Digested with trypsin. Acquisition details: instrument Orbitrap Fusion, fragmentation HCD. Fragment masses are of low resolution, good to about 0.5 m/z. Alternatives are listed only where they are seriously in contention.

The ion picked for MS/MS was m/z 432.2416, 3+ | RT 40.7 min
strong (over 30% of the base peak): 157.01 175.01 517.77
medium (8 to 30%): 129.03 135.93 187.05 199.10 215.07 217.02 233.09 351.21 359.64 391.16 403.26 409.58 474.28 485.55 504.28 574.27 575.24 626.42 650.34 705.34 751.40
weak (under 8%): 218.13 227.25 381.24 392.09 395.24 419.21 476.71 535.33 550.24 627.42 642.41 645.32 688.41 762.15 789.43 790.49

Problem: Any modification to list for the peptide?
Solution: No, none.

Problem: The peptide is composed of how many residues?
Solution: Residues: 11.

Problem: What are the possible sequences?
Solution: FISEIISSSRR (0.99)

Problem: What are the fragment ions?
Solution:
y1-H2O: 157.01
y1: 175.01
a2: 233.09
y7^2+: 409.58
y8^2+: 474.28
y9^2+: 517.77
y10^2+ or y5-H2O: 574.27
y5-NH3: 575.24
y6-NH3: 688.41
y6: 705.34

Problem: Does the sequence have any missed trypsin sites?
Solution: 1 (after R10).

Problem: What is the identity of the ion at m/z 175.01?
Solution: The peak at m/z 175.01 is y1: the last residue (R), charge 1+.

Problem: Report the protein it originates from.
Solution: Protein spire homolog 1 (Spire1, Q52KF3), residues 550 to 560.

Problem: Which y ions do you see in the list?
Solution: y1, y6, y7, y8 and y9.